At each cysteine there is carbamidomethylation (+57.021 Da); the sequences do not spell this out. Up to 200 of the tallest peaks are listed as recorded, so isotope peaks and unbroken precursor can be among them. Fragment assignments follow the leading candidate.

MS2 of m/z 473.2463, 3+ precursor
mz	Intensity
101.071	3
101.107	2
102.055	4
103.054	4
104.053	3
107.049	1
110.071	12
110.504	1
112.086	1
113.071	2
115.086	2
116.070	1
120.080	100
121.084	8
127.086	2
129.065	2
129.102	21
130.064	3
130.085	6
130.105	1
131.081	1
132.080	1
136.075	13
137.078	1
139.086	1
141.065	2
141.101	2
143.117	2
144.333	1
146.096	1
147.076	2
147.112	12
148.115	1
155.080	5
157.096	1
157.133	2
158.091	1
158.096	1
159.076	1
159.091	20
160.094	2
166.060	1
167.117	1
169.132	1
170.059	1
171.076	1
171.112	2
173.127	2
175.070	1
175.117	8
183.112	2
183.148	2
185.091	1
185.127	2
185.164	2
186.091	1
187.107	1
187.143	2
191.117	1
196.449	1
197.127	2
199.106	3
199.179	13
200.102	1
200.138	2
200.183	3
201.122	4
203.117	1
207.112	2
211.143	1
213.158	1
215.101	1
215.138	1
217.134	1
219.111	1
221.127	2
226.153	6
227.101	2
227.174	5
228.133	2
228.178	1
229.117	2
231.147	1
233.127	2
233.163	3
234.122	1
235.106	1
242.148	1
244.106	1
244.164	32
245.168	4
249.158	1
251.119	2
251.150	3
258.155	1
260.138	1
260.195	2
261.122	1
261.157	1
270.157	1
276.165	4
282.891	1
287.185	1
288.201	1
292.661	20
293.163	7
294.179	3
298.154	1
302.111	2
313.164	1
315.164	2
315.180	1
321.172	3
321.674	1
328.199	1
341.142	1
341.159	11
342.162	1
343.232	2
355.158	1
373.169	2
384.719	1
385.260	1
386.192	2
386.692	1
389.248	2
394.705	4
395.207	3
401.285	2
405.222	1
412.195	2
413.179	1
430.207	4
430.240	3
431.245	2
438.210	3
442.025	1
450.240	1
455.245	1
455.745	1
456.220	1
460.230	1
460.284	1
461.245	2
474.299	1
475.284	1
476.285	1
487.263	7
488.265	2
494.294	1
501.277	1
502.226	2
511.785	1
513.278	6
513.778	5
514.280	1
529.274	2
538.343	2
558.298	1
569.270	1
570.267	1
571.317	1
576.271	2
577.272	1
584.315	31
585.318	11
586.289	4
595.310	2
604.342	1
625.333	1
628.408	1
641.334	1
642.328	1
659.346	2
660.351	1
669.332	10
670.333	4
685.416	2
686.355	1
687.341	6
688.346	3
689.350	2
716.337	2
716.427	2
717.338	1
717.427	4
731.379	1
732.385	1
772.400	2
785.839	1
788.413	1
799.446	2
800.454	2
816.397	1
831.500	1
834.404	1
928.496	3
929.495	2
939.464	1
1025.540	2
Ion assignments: {"147.11": "y1", "244.16": "y2", "430.24": "y3", "487.26": "y4", "584.32": "y5", "292.66": "y5^2", "731.38": "y6", "315.18": "b2", "158.10": "b2^2", "430.21": "b3", "529.27": "b4", "586.29": "b5", "687.34": "b6", "834.40": "b7", "129.10": "y1-18", "130.09": "y1-17", "226.15": "y2-18", "207.11": "y3-17^2", "298.15": "b2-17", "412.20": "b3-18", "413.18": "b3-17", "569.27": "b5-17", "669.33": "b6-18", "816.40": "b7-18", "101.11": "a1", "287.19": "a2", "501.28": "a4", "558.30": "a5", "659.35": "a6", "127.09": "PG-28 internal", "131.08": "GT-28 internal", "141.07": "GT-18 internal", "155.08": "PG internal", "157.10": "VG internal", "159.08": "GT internal", "187.11": "DV-28 internal", "215.10": "DV internal", "244.11": "GW internal", "302.11": "WD internal", "341.16": "PGW internal", "373.17": "DVGT internal", "438.21": "PGWP internal", "120.08": "Imm-F", "159.09": "Imm-W", "121.08": "Imm-F 13C", "130.11": "y1-18 13C", "148.12": "y1 13C", "160.09": "Imm-W 13C", "245.17": "y2 13C", "293.16": "y5^2 13C", "342.16": "PGW internal 13C", "431.25": "y3 13C", "488.27": "y4 13C", "585.32": "y5 13C", "660.35": "a6 13C", "670.33": "b6-18 13C", "688.35": "b6 13C", "689.35": "b6 13C2", "732.39": "y6 13C"}
Candidate: KWDVGTFPGWPK, 99%
Mods: none | Theoretical neutral mass: 1416.7190 Da | Error: -1.4 ppm | Share of listed intensity explained: 58% | Bond coverage: 10 of 11 | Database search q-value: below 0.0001 | Precursor neutral mass: 1416.717 Da | Order not fixed by the main ion series: K1-W2

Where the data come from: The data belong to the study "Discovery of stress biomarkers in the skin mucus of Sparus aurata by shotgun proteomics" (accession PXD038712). Organism of origin: Sparus aurata. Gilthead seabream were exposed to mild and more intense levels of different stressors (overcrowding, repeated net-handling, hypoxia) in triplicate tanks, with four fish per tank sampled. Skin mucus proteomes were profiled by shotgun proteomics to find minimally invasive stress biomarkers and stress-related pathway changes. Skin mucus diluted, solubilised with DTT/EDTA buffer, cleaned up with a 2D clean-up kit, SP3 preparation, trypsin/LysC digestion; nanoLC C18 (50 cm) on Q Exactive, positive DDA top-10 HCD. Conditions of this sample: material: skin mucus; treatment: hypoxia. The peptides come from proteins digested with trypsin. Recorded on Q Exactive.